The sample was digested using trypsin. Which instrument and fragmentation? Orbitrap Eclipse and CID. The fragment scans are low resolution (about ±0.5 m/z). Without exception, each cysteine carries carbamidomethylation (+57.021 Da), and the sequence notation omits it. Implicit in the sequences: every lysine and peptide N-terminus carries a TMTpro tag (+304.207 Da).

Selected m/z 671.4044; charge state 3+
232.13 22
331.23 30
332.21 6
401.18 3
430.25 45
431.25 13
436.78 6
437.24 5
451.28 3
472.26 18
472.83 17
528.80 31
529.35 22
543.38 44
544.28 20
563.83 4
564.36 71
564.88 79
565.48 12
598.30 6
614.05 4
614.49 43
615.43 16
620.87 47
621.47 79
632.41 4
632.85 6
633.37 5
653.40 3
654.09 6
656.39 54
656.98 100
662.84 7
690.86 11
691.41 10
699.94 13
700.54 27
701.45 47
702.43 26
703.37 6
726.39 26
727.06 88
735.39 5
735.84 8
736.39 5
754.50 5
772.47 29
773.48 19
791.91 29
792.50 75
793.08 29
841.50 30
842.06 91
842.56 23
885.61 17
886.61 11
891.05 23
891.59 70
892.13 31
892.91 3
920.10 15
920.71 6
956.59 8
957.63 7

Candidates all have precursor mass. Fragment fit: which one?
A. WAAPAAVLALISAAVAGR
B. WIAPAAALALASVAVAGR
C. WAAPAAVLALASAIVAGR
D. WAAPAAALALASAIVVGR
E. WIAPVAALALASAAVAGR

D, peptide WAAPAAALALASAIVVGR. b and y ions matched to peaks: 6 for A, 4 for B, 4 for C, 12 for D and 7 for E.

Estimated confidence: 0.99
Peak annotations: 232.13 y2 | 331.23 y3 | 430.25 y4 | 431.25 y4 13C | 472.26 b7^2 | 543.38 y5 | 544.28 y5 13C | 564.36 b9^2 | 614.49 y6 | 615.43 y6 13C | 620.87 b10^2 | 633.37 b3 | 656.39 b11^2 | 690.86 y15^2 or b12-H2O^2 | 699.94 b12^2 | 701.45 y7 | 702.43 y7 13C | 726.39 b13-H2O^2 or y16^2 | 735.39 b13^2 | 754.50 y8-H2O | 772.47 y8 | 791.91 b14^2 | 841.50 b15^2 | 885.61 y9 | 886.61 y9 13C | 891.05 b16^2 | 956.59 y10